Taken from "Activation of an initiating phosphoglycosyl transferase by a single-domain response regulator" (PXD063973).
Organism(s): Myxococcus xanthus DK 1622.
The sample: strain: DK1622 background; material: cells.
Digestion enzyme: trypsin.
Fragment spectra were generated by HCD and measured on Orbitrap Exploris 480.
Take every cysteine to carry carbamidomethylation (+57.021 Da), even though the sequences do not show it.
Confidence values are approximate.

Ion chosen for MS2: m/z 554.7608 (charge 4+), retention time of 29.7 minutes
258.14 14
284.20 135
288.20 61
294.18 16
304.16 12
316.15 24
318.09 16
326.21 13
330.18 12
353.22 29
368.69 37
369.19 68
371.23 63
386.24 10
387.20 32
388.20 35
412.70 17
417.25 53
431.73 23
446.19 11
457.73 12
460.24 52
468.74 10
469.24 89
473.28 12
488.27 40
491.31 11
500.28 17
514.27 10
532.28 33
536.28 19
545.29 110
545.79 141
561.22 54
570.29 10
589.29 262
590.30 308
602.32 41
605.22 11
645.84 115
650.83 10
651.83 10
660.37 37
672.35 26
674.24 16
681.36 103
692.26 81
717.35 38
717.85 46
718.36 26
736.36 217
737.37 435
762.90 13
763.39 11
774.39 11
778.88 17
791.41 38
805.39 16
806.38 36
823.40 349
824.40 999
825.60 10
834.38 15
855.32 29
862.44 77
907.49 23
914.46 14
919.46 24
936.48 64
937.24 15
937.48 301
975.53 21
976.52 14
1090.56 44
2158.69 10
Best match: DKSDDMYASIDLAMDKIER
Confidence: very strong
PTMs: none; Calculated monoisotopic mass: 2215.0137 Da; Explained intensity: 19%; Backbone bonds with an ion: 13 of 18; From protein: Ribosome hibernation promoting factor (yfiA, Q1DDE8); Position in protein: 65-83; Order taken from the database: D1-D4, D15-K16, E18-R19
Marked peaks: y9(2+) 545.79; y11(2+) 645.84; y12(2+) 681.36; b6 692.26; y7 862.44; b5 561.22; y3 417.25; y9 1090.56; y10(2+) 602.32; y8(2+) 488.27; y6 791.41; y5 660.37; y6-18(2+) 387.20; b7 855.32; y12-18(2+) 672.35; y7(2+) 431.73; y8 975.53; b6-18 674.24; y13(2+) 762.90; y2 304.16; b4 446.19; y6-17 774.39
Probable second peptide in the scan: GLLSFGDEIR/2 at m/z 553.80, with b3 284.20; y2 288.20; b4 371.23; y4 532.28; y5 589.29; y6 736.36; y7 823.40; y8 936.48